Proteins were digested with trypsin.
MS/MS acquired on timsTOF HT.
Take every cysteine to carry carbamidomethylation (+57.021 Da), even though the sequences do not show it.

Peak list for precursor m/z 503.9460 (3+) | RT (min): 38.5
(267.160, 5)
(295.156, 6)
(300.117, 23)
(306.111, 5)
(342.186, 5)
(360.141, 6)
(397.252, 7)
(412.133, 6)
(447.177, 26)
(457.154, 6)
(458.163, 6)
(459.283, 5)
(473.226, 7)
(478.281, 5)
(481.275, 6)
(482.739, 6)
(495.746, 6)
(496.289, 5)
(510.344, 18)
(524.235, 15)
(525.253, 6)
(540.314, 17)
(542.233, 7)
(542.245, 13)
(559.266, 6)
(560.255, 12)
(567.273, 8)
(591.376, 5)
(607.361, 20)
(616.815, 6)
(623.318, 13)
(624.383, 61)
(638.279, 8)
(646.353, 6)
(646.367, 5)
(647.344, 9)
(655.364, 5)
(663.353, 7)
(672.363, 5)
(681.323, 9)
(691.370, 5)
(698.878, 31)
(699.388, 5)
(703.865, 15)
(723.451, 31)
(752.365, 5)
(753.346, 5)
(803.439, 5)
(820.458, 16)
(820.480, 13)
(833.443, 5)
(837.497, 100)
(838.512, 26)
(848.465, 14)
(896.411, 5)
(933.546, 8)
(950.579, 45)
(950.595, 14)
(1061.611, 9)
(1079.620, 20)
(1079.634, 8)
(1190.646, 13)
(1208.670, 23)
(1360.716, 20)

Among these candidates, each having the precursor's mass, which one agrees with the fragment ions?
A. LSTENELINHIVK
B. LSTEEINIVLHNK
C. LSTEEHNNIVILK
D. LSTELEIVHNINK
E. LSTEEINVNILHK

E, which is LSTEEINVNILHK. How many b and y ions match? 6 for A, 9 for B, 7 for C, 6 for D and 12 for E.

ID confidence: 99%
Peak annotations: 397.25 = y3, 510.34 = y4, 624.38 = y5, 723.45 = y6, 837.50 = y7, 950.58 = y8, 1079.62 = y9, 540.31 = y9^2, 1208.67 = y10, 655.36 = y11^2, 698.88 = y12^2, 560.26 = b5, 607.36 = y5-17, 820.46 = y7-17, 933.55 = y8-17, 1061.61 = y9-18, 1190.65 = y10-18, 646.35 = y11-18^2, 542.25 = b5-18, 360.14 = internal TEE, 473.23 = internal TEEI, 478.28 = internal NILH